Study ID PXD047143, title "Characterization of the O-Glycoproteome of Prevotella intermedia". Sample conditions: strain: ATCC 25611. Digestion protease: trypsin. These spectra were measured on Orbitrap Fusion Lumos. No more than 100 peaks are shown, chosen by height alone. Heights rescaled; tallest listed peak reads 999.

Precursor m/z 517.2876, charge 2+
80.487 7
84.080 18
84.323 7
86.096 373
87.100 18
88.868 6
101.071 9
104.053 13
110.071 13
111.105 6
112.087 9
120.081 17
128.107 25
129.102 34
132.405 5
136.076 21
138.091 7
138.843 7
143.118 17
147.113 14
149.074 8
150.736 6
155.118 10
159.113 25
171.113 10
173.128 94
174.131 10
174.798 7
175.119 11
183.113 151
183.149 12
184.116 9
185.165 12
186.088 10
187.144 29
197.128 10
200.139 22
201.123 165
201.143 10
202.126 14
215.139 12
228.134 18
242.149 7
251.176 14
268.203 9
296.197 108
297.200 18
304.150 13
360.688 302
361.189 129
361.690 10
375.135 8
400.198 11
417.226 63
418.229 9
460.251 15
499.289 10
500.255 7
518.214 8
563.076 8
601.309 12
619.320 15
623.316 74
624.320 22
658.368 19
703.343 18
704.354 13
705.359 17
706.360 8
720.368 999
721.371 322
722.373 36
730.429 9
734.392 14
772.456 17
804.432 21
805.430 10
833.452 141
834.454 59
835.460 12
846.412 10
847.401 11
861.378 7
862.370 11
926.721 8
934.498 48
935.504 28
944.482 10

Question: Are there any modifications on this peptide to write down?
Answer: None to report.

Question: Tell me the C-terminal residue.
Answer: Threonine (T).

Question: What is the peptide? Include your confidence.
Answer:
1. VTIPYRPST (99%)

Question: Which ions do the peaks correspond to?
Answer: 304.15 y3, 460.25 y4, 623.32 y5, 720.37 y6, 360.69 y6++, 833.45 y7, 417.23 y7++, 934.50 y8, 201.12 b2, 730.43 b6, 703.34 y6-NH3, 183.11 b2-H2O, 296.20 b3-H2O, 173.13 a2, 187.14 internal TI-CO, 197.13 internal TI-H2O, 215.14 internal TI, 601.31 internal PYRPS, 86.10 Imm-L/I, 112.09 Imm-R-NH3, 136.08 Imm-Y, 87.10 Imm-L/I isotope, 174.13 a2 isotope, 184.12 b2-H2O isotope, 202.13 b2 isotope, 297.20 b3-H2O isotope, 361.19 y6++ isotope, 361.69 y6++ 2nd isotope, 624.32 y5 isotope, 721.37 y6 isotope, 722.37 y6 2nd isotope, 834.45 y7 isotope, 835.46 y7 2nd isotope, 935.50 y8 isotope

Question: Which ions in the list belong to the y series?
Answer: y3, y4, y5, y6, y7 and y8.

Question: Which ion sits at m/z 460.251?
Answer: At m/z 460.251 the ion is y4, which denotes the last 4 residues (RPST), charge 1+.

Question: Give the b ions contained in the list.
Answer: b2 and b6.